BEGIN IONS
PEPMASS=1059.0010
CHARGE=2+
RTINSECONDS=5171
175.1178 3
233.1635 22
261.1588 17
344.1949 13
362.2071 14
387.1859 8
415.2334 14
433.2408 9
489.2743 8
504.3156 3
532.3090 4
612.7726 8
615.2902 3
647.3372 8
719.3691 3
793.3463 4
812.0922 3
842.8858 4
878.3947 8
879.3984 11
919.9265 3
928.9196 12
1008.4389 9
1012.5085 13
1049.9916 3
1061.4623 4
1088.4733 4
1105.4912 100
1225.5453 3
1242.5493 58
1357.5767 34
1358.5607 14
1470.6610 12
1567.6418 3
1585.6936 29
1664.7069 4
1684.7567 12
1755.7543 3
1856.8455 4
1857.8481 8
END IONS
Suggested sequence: FITAVDIDHPEC(cam)TENLSR, 0.99
PTMs: carbamidomethylation on C12
Molecular formula: C90H141N25O32S
Calculated monoisotopic mass: 2115.9895 Da
Precursor mass error: -1.0 ppm
Cleavages seen: 13 of 17
Source protein: Glutathione S-transferase kappa (MEDL_56366, A0A8S3UEG8)
Location: 111-128
Neutral mass: 2115.987 Da
Order not shown by the fragments: F1-I2, T13-E14, N15-S17
Assigned peaks: y1+ = 175.1178, y4+ = 489.2743, y6+ = 719.3691, y7+ = 879.3984, y8+ = 1008.4389, y9+ = 1105.4912, y10+ = 1242.5493, y11+ = 1357.5767, y12+ = 1470.6610, y13+ = 1585.6936, y13++ = 793.3463, y14+ = 1684.7567, y14++ = 842.8858, y15++ = 878.3947, y16+ = 1856.8455, y16++ = 928.9196, b2+ = 261.1588, b3+ = 362.2071, b4+ = 433.2408, b5+ = 532.3090, b6+ = 647.3372, b9+ = 1012.5085, y9-NH3+ = 1088.4733, y10-H2O++ = 612.7726, b3-H2O+ = 344.1949, b4-H2O+ = 415.2334, a2+ = 233.1635, a5+ = 504.3156, precursor-H2O++ = 1049.9916, internal-TAVD = 387.1859, y16+ 13C = 1857.8481

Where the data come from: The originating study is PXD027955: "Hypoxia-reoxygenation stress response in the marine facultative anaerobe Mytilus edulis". Organism of origin: Mytilus edulis. Experimental condition: material: digestive gland mitochondria; extract: phosphoprotein enrichment; treatment: normoxic control. The digest was prepared with trypsin. Instrument of acquisition: Q Exactive.